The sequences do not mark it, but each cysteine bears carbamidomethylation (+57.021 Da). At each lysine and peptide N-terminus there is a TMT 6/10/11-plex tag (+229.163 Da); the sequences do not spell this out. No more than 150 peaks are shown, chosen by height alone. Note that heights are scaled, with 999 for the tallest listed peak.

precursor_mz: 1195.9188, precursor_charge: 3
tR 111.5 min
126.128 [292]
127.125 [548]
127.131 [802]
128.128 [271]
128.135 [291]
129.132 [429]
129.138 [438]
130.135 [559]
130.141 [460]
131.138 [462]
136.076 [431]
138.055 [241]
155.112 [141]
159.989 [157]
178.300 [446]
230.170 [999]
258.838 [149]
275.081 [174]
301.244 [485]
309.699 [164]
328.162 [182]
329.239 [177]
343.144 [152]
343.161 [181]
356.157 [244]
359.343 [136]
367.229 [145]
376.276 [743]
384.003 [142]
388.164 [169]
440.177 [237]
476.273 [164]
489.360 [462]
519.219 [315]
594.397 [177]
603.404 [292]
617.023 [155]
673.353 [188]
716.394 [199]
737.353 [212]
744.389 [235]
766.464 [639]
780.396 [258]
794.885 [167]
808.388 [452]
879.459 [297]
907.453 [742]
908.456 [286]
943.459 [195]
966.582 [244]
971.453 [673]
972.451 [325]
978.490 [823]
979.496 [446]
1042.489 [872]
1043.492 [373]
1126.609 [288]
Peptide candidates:
  VM[Oxidation]TCAYAPSGNYVACGGLDNICSIYNLK - good
Monoisotopic mass: 3584.7178 Da
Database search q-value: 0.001
Order taken from the database: T3-C4, P8-I21, S23-I24
Annotated peaks: 376.276 y1, 489.360 y2, 603.404 y3, 766.464 y4, 966.582 y6, 1126.609 y7, 329.239 b1, 476.273 b2, 737.353 b4, 808.388 b5, 971.453 b6, 1042.489 b7, 673.353 b4-CH4SO, 744.389 b5-CH4SO, 907.453 b6-CH4SO, 978.490 b7-CH4SO, 301.244 a1, 780.396 a5, 943.459 a6, 275.081 CGG internal, 343.161 LDN internal, 356.157 PSGN internal, 388.164 NIC internal, 519.219 PSGNY internal, 136.076 imm. Y, 230.170 cleaved tag, 126.128 reporter ion, 127.125 reporter ion, 127.131 reporter ion, 128.128 reporter ion, 128.135 reporter ion, 129.132 reporter ion, 129.138 reporter ion, 130.135 reporter ion, 130.141 reporter ion, 131.138 reporter ion, 908.456 b6-CH4SO M+1, 972.451 b6 M+1, 979.496 b7-CH4SO M+1, 1043.492 b7 M+1

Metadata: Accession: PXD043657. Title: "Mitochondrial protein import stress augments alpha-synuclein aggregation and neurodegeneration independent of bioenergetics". organism=Mus musculus. Conditions of this sample: material: spinal cord, Triton X-100 insoluble fraction; extract: 0.5% Triton X-100 insoluble fraction. The proteins were cleaved with trypsin. For these measurements the instrument was Orbitrap Fusion Lumos.